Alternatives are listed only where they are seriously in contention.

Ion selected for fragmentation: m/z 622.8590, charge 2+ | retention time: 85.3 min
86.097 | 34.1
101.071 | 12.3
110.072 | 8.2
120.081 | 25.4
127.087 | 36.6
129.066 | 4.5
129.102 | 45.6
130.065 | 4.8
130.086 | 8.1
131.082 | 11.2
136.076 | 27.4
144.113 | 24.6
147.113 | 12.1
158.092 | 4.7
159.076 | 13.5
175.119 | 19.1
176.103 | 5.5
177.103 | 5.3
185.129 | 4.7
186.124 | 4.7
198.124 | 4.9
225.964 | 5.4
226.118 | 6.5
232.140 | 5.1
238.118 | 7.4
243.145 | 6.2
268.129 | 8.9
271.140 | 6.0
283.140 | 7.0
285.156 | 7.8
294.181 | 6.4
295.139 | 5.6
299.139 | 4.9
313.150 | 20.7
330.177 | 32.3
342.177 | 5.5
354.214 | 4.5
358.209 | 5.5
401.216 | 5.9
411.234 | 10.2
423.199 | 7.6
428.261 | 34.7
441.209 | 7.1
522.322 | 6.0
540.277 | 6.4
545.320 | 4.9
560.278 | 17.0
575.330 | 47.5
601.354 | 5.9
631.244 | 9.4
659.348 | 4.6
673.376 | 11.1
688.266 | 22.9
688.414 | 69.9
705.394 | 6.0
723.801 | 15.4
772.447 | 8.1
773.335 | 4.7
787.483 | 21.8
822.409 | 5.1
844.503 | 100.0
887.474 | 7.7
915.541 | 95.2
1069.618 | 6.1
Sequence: SAK[+43.0058]AGVIFPVGR (confidence 0.85)
Monoisotopic mass: 1243.7037 Da
Explained intensity: 59%
Labelled peaks:
mz,ion
844.503,y8
915.541,y9
688.414,y6
575.330,y5
428.261,y4
86.097,Imm-L/I
330.177,b3
120.081,Imm-F
787.483,y7
313.150,b3-NH3
175.119,y1
159.076,b2
101.071,internal AG-CO
131.082,a2
411.234,y4-NH3
441.209,b5-NH3
540.277,b6-NH3
243.145,internal AK[+43.0058]
1069.618,y10-NH3
401.216,b4
232.140,y2
158.092,y1-NH3
129.066,internal AG

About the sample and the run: The biological material was derived from Homo sapiens. Sample conditions: strain: SH-SY5Y; material: cells; genotype: stably expressing Tau minigene; treatment: Tau minigene pre-mRNA probe pull-down; extract: RNA antisense purification after UV crosslinking. Digestion enzyme: trypsin. These are HCD spectra acquired on Q Exactive HF.